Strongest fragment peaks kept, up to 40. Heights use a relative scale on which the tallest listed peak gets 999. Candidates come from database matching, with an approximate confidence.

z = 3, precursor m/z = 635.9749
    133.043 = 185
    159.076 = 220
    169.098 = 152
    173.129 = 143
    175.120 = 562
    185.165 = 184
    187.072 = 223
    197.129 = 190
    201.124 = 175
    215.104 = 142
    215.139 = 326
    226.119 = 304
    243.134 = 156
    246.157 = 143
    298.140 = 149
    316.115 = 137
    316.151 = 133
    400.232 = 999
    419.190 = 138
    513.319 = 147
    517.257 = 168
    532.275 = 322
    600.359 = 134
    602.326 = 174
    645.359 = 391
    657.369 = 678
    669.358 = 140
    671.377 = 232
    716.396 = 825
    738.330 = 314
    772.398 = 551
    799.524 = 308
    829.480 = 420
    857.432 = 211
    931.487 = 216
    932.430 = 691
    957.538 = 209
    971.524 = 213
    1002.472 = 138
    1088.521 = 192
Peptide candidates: {"VDTVGAGFAGVC(+57.02)DGSLPAGR": "90%"}
Modified residues: carbamidomethylation on C12 | Calculated mass: 1904.9051 Da | Intensity explained: 42% | Residues whose order the peaks leave open: V1-D2, V4-A9, G10-V11, G14-S15, P17-G19
Peaks accounted for:
    133.043 = 185 imm. C(cam)
    159.076 = 220 unknown
    169.098 = 152 unknown
    173.129 = 143 unknown
    175.120 = 562 y1
    185.165 = 184 unknown
    187.072 = 223 unknown
    197.129 = 190 unknown
    201.124 = 175 unknown
    215.104 = 142 b2
    215.139 = 326 unknown
    226.119 = 304 PAG internal
    243.134 = 156 unknown
    246.157 = 143 unknown
    298.140 = 149 b3-18
    316.115 = 137 unknown
    316.151 = 133 b3
    400.232 = 999 y4
    419.190 = 138 unknown
    513.319 = 147 y5
    517.257 = 168 unknown
    532.275 = 322 unknown
    600.359 = 134 unknown
    602.326 = 174 unknown
    645.359 = 391 unknown
    657.369 = 678 y7
    669.358 = 140 unknown
    671.377 = 232 unknown
    716.396 = 825 unknown
    738.330 = 314 unknown
    772.398 = 551 y8
    799.524 = 308 unknown
    829.480 = 420 unknown
    857.432 = 211 unknown
    931.487 = 216 unknown
    932.430 = 691 y9
    957.538 = 209 unknown
    971.524 = 213 unknown
    1002.472 = 138 unknown
    1088.521 = 192 y11

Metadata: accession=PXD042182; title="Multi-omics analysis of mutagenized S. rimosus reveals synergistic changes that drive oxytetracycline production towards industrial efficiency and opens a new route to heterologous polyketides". Material from Streptomyces rimosus subsp. rimosus was analysed. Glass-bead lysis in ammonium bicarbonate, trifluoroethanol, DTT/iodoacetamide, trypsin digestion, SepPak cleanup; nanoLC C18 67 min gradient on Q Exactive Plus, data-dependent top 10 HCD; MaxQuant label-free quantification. The sample: material: cells. The proteins underwent trypsin digestion. Processing: isotope clusters collapsed and converted to charge 1; other peaks left as measured.